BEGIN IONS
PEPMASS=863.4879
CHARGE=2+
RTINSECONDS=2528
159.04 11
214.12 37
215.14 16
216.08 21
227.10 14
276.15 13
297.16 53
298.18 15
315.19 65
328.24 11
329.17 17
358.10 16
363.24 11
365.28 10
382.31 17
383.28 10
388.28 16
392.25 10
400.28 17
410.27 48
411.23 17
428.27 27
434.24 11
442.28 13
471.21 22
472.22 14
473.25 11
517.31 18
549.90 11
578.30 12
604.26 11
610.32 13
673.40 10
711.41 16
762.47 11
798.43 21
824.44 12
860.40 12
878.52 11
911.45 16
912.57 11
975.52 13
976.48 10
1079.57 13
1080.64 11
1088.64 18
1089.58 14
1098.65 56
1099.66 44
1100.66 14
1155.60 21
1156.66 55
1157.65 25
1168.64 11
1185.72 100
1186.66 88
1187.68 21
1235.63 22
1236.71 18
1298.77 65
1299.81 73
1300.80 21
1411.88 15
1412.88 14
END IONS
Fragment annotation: 214.12: b2 | 297.16: b3-H2O | 315.19: b3 | 388.28: y3 | 400.28: a4 | 410.27: b4-H2O | 428.27: b4 | 517.31: y4 | 549.90: y9²⁺ | 610.32: b6-H2O | 1079.57: b10-NH3 | 1098.65: y9 | 1099.66: y9 13C | 1168.64: y10-NH3 | 1185.72: y10 | 1186.66: y10 13C | 1298.77: y11 | 1411.88: y12 | 1412.88: y12 13C
Top hit: VNTIISPEEILEIQK
ID confidence: very high
Modifications: none
Calculated mass: 1724.9560 Da
Mass error: +3.0 ppm
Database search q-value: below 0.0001
Species: Nitrosopumilus maritimus
Order taken from the database: V1-N2, P7-L11, I13-K15

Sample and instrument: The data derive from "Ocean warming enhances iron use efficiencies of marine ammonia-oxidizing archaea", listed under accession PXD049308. Source species: Nitrosopumilus maritimus SCM1. Sample conditions: strain: SCM1; material: whole cells; medium: trace metal clean medium with 1 mM ammonia. Digestion enzyme: trypsin. Analysis was carried out on Orbitrap Fusion. Low-resolution MS/MS; allow 0.5 m/z on fragment masses.